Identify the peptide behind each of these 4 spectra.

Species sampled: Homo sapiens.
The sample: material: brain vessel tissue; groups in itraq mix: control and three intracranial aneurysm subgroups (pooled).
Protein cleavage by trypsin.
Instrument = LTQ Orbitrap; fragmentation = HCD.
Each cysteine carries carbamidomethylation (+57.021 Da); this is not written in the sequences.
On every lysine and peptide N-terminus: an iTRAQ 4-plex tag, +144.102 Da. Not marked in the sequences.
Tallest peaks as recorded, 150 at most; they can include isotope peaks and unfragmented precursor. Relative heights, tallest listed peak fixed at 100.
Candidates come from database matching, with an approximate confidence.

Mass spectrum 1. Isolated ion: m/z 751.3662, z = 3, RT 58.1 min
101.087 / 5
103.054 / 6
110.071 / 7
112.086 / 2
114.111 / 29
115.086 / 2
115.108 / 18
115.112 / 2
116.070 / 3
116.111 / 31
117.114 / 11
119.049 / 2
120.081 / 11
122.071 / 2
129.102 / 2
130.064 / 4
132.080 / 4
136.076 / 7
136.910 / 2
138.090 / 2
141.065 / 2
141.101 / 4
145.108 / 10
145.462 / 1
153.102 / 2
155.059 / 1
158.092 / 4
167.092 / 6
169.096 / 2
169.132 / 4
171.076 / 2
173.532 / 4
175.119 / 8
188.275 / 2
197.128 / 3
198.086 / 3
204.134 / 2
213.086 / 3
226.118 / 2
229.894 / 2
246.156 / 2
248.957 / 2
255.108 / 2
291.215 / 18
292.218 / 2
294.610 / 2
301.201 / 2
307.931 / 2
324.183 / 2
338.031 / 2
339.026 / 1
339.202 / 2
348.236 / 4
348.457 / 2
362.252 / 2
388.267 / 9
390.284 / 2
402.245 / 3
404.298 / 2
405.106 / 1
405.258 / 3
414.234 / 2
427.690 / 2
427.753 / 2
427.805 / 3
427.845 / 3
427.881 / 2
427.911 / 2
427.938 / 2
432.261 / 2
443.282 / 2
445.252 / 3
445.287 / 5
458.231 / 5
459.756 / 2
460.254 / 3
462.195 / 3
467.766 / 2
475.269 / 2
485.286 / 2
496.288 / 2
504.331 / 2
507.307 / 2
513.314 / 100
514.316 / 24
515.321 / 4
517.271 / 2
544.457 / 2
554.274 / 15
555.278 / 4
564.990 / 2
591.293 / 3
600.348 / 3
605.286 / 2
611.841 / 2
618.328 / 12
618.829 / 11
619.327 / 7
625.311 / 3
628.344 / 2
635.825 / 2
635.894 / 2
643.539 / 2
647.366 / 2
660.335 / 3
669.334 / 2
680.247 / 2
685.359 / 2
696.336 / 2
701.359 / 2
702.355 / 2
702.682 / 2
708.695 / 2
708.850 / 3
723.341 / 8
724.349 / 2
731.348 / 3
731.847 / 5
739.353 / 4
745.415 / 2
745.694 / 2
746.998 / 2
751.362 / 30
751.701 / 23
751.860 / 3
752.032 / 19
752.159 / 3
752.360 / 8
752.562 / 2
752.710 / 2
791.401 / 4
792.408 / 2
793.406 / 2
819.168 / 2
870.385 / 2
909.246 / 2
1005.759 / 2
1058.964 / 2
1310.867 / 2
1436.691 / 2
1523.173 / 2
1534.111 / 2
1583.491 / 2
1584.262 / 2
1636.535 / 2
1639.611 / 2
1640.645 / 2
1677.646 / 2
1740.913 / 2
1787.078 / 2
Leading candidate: FFDANYDGKDYDPVAAR
P(correct): 99%
Competing matches: -
Peak labels: 513.314 = y5 | 116.111 = tag reporter | 751.362 = parent^3 | 114.111 = tag reporter | 514.316 = y5 isotope | 751.701 = parent^3 isotope | 752.032 = parent^3 2nd isotope | 115.108 = tag reporter | 554.274 = b3 | 618.328 = y10^2 | 120.081 = immonium F | 117.114 = tag reporter | 618.829 = y10^2 isotope | 145.108 = intact tag | 752.360 = parent^3 3rd isotope | 175.119 = y1 | 136.076 = immonium Y | 619.327 = y10^2 2nd isotope | 158.092 = y1-NH3 | 169.132 = int. PV-CO | 555.278 = b3 isotope | 739.353 = b5 | 791.401 = y7 | 515.321 = y5 2nd isotope | 625.311 = b4 | 445.252 = int. DGK | 197.128 = int. PV | 731.348 = b10^2 | 213.086 = int. DP | 745.694 = parent-NH3^3 | 628.344 = y6 | 112.086 = immonium R-NH3 | 115.112 = tag reporter | 793.406 = y7 2nd isotope | 792.408 = y7 isotope | 246.156 = y2 | 496.288 = y5-NH3 | 870.385 = b12^2 | 605.286 = y15^3 | 339.202 = int. PVAA

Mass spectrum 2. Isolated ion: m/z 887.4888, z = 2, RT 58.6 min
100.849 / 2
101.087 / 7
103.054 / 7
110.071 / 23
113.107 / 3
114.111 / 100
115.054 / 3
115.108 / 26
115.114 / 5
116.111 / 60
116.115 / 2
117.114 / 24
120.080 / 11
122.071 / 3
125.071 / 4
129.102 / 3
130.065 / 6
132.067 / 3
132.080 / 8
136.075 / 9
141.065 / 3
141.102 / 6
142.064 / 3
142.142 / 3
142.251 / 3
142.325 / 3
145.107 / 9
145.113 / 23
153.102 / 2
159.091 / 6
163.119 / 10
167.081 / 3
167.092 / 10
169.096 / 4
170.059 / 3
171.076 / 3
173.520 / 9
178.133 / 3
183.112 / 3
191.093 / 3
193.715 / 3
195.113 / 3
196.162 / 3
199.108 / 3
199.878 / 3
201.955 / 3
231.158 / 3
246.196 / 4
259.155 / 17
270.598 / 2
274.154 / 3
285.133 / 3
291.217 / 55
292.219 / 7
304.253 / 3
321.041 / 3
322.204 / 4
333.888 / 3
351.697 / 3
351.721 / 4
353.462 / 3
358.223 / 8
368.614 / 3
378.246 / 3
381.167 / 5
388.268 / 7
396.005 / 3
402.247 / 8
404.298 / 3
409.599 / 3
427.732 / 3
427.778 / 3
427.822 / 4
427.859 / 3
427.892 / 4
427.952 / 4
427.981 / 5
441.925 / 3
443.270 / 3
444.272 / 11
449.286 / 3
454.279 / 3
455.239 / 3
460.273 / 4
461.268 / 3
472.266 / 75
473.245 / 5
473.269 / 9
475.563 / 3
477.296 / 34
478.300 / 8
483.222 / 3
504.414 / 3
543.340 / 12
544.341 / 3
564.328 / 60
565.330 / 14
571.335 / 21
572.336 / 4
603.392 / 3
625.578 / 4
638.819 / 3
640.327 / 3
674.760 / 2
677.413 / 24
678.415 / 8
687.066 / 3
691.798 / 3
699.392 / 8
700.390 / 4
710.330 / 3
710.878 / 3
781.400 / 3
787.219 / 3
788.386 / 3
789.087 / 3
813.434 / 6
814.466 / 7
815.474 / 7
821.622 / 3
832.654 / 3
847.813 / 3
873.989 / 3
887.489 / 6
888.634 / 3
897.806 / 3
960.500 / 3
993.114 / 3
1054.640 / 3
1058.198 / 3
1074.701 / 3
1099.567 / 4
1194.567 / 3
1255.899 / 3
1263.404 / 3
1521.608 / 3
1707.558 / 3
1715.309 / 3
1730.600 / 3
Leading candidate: NVNVQNFHISWK
P(correct): 99%
Competing matches: -
Peak labels: 114.111 = tag reporter | 472.266 = b3 | 564.328 = y3 | 116.111 = tag reporter | 291.217 = y1 | 477.296 = y2 | 115.108 = tag reporter | 117.114 = tag reporter | 677.413 = y4 | 110.071 = immonium H | 571.335 = b4 | 259.155 = b1 | 565.330 = y3 isotope | 543.340 = a4 | 444.272 = a3 | 120.080 = immonium F | 473.269 = b3 isotope | 699.392 = b5 | 358.223 = b2 | 678.415 = y4 isotope | 478.300 = y2 isotope | 292.219 = y1 isotope | 814.466 = y5 | 815.474 = y5 isotope | 813.434 = b6 | 887.489 = parent^2 | 159.091 = immonium W | 115.114 = tag reporter | 572.336 = b4 isotope | 700.390 = b5 isotope | 460.273 = y2-NH3 | 455.239 = b3-NH3 | 960.500 = b7 | 231.158 = a1 | 544.341 = a4 isotope | 116.115 = tag reporter

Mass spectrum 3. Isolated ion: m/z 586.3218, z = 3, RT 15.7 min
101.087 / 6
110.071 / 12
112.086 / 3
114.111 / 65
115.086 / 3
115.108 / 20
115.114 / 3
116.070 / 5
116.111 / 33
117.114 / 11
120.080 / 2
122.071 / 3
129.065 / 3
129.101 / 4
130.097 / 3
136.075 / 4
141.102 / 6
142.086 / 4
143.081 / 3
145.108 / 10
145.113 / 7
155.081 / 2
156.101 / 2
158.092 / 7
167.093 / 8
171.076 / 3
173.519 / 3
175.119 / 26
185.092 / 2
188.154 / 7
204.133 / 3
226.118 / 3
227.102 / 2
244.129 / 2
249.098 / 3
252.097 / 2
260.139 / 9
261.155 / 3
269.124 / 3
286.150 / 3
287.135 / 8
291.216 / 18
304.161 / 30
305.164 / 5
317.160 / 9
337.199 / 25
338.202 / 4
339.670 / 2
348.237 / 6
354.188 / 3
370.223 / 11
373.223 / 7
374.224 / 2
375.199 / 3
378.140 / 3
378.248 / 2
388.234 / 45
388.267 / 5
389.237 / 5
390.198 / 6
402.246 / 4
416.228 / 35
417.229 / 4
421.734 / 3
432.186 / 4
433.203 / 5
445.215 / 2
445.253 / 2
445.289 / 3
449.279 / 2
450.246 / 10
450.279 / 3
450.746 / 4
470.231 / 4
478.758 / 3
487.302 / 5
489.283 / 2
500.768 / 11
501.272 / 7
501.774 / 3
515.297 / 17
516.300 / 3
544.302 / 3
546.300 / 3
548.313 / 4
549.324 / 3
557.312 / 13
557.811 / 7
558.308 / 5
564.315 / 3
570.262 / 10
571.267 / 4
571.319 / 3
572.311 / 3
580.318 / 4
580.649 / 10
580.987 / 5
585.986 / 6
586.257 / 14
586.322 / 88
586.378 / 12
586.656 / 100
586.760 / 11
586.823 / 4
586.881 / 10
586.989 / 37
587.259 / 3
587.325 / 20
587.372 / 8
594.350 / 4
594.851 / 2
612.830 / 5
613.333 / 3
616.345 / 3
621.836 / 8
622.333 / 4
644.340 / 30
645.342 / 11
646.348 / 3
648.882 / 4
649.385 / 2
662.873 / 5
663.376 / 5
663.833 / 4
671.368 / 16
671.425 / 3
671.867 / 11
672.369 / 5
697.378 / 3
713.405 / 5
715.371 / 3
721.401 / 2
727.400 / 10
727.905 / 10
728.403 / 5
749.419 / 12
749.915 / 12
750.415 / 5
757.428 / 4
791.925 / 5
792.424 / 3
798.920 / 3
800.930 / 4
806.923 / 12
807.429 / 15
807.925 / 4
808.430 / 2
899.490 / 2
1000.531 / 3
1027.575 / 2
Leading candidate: DGVVEITGKHEER
P(correct): 99%
Competing matches: -
Peak labels: 586.656 = parent^3 isotope | 586.322 = parent^3 | 114.111 = tag reporter | 388.234 = a3 | 416.228 = b3 | 116.111 = tag reporter | 304.161 = y2 | 644.340 = b5 | 175.119 = y1 | 115.108 = tag reporter | 515.297 = b4 | 671.368 = y10^2 | 557.312 = y8^2 | 749.419 = y12^2 | 749.915 = y12^2 isotope | 110.071 = immonium H | 500.768 = y7^2 | 117.114 = tag reporter | 645.342 = b5 isotope | 671.867 = y10^2 isotope | 570.262 = y4 | 450.246 = y6^2 | 580.649 = parent-NH3^3 | 727.400 = b11^2 | 727.905 = b11^2 isotope | 260.139 = b1 | 317.160 = b2 | 287.135 = y2-NH3 | 621.836 = y9^2 | 557.811 = y8^2 isotope | 501.272 = y7^2 isotope | 158.092 = y1-NH3 | 750.415 = y12^2 2nd isotope | 662.873 = b10^2 | 672.369 = y10^2 2nd isotope | 580.987 = parent-NH3^3 isotope | 487.302 = a4 | 728.403 = b11^2 2nd isotope | 433.203 = y3 | 663.376 = b10^2 isotope | 305.164 = y2 isotope | 389.237 = a3 isotope | 558.308 = y8^2 2nd isotope | 612.830 = y9-H2O^2 | 791.925 = b12^2 | 450.746 = y6^2 isotope | 548.313 = y8-H2O^2 | 571.267 = y4 isotope | 580.318 = parent-H2O^3 | 417.229 = b3 isotope | 594.350 = b9^2 | 622.333 = y9^2 isotope | 757.428 = b6 | 646.348 = b5 2nd isotope | 616.345 = a5 | 286.150 = y2-H2O | 421.734 = y5^2 | 1000.531 = y7 | 115.114 = tag reporter | 792.424 = b12^2 isotope | 112.086 = immonium R-NH3 | 516.300 = b4 isotope | 613.333 = y9-H2O^2 isotope | 501.774 = y7^2 2nd isotope | 899.490 = y6 | 594.851 = b9^2 isotope

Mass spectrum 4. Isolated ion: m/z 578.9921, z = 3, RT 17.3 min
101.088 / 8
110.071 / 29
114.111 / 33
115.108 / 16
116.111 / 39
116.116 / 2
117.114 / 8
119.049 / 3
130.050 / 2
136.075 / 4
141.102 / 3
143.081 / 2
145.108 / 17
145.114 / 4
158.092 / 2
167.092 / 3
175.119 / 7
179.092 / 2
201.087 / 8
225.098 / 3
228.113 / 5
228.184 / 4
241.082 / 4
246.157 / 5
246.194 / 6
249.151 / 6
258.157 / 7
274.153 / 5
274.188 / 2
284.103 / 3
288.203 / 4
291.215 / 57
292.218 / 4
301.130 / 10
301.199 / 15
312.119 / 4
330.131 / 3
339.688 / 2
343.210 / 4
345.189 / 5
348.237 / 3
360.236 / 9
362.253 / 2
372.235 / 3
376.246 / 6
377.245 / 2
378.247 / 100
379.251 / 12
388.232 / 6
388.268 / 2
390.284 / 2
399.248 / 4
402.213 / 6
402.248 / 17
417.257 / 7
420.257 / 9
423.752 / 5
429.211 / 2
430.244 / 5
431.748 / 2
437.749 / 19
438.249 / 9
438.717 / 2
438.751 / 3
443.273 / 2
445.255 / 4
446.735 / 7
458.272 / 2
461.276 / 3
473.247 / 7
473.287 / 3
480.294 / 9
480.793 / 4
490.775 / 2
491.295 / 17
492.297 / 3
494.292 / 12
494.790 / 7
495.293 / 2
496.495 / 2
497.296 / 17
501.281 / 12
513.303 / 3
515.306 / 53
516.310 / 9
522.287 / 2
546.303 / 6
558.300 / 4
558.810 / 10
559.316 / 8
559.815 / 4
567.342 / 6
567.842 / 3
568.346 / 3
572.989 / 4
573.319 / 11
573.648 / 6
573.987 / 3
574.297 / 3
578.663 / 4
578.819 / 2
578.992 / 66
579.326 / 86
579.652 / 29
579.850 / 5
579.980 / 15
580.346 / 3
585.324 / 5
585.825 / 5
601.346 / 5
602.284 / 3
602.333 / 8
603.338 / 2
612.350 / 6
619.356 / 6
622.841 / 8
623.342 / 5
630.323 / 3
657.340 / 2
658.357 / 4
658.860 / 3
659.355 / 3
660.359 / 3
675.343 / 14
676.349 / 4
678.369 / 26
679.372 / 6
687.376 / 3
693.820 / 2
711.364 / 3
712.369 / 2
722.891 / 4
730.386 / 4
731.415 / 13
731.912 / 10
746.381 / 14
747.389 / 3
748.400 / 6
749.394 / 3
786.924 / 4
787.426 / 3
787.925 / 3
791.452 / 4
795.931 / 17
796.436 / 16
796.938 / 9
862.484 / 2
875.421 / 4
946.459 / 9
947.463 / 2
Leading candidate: EAQEKLEQAEK
P(correct): 99%
Competing matches: -
Peak labels: 579.326 = parent^3 isotope | 578.992 = parent^3 | 291.215 = y1 | 116.111 = tag reporter | 114.111 = tag reporter | 437.749 = b5^2 | 145.108 = intact tag | 402.248 = y2-H2O | 491.295 = y3 | 115.108 = tag reporter | 731.415 = y10^2 | 494.292 = b6^2 | 573.319 = parent-NH3^3 | 558.810 = b7^2 | 731.912 = y10^2 isotope | 420.257 = y2 | 438.249 = b5^2 isotope | 622.841 = b8^2 | 602.333 = y4-NH3 | 559.316 = b7^2 isotope | 117.114 = tag reporter | 494.790 = b6^2 isotope | 473.247 = b3 | 619.356 = y4 | 748.400 = y5 | 567.342 = y7^2 | 601.346 = y4-H2O | 345.189 = b2 | 246.157 = a1 | 623.342 = b8^2 isotope | 274.153 = b1 | 292.218 = y1 isotope | 730.386 = y5-H2O | 572.989 = parent-H2O^3 | 559.815 = b7^2 2nd isotope | 658.357 = b9^2 | 445.255 = a3 | 722.891 = b10^2 | 687.376 = y9-NH3^2 | 492.297 = y3 isotope | 473.287 = y3-H2O | 574.297 = a4 | 567.842 = y7^2 isotope | 438.751 = b5^2 2nd isotope | 659.355 = b9^2 2nd isotope | 658.860 = b9^2 isotope | 602.284 = b4 | 568.346 = y7^2 2nd isotope | 274.188 = y1-NH3 | 495.293 = b6^2 2nd isotope | 116.116 = tag reporter | 603.338 = y4-NH3 isotope